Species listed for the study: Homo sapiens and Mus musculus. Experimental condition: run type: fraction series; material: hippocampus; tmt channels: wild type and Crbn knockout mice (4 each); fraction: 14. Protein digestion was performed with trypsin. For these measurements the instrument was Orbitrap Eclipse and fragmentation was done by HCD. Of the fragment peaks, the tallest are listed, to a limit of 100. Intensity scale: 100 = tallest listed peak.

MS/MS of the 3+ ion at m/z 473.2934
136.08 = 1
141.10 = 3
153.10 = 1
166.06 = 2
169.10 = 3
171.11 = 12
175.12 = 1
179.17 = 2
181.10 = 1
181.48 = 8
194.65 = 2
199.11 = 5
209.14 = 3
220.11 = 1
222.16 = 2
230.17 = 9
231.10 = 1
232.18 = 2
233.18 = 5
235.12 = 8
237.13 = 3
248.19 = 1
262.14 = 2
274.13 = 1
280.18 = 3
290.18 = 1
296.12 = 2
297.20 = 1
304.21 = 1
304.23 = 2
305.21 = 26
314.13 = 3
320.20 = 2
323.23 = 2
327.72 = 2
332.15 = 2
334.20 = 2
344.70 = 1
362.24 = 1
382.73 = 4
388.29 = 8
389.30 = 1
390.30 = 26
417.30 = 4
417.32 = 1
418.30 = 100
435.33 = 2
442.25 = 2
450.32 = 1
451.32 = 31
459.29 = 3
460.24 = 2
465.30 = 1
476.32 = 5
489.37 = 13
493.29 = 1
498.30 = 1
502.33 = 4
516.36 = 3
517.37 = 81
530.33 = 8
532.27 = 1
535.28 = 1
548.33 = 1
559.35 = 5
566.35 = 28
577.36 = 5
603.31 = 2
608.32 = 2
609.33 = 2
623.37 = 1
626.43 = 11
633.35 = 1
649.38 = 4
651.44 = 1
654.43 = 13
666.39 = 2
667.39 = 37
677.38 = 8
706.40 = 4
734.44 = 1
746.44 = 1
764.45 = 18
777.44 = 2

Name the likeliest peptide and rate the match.
(tmtpro)-LVHPTDK(tmtpro) - very high

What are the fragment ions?
171.11 int PT-28, 181.10 int PT-18, 199.11 int PT, 209.14 int VH-28, 235.12 int HP, 237.13 int VH, 296.12 int PTD-18, 305.21 whole tag, 314.13 int PTD, 327.72 b3^2, 334.20 y6^3, 382.73 y4^2, 390.30 a1, 418.30 b1, 442.25 y5-18^2, 451.32 y1, 489.37 a2, 517.37 b2, 548.33 y2-18, 566.35 y2, 626.43 a3, 649.38 y3-18, 654.43 b3, 667.39 y3, 746.44 y4-18, 764.45 y4